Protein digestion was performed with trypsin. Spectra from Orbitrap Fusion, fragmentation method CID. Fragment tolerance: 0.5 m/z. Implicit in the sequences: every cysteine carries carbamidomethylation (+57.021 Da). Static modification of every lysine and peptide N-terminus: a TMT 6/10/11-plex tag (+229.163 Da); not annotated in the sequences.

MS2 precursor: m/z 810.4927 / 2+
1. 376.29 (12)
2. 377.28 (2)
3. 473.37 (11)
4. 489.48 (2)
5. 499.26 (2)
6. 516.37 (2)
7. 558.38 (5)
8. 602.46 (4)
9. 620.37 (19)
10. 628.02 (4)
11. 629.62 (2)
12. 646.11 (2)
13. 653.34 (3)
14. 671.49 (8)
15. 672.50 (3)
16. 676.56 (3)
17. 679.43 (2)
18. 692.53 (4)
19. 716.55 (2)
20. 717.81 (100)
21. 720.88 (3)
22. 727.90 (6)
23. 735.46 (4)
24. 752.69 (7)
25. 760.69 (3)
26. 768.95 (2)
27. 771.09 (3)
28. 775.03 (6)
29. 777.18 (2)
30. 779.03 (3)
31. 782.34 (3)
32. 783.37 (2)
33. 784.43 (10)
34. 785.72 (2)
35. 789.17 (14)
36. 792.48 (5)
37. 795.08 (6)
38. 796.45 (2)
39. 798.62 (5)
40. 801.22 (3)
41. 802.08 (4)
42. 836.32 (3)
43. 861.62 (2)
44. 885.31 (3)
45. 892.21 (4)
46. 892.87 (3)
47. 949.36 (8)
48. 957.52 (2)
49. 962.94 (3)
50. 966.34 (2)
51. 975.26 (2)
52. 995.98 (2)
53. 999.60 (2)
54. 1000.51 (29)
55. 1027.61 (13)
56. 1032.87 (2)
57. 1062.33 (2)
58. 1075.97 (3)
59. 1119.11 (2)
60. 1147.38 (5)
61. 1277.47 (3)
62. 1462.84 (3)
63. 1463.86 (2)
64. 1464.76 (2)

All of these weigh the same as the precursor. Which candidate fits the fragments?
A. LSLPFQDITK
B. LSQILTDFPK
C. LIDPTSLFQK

Choice B (LSQILTDFPK). In terms of matched b and y ions, the counts are 2 for A, 14 for B and 2 for C.

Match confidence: confident
Ion assignments: 376.29 -> y1+, 377.28 -> y1+ 13C, 473.37 -> y2+, 558.38 -> b3+, 602.46 -> y3-H2O+, 620.37 -> y3+, 653.34 -> b4-H2O+, 671.49 -> b4+, 672.50 -> b4+ 13C, 735.46 -> y4+, 784.43 -> b5+, 836.32 -> y5+, 949.36 -> y6+, 1000.51 -> b7+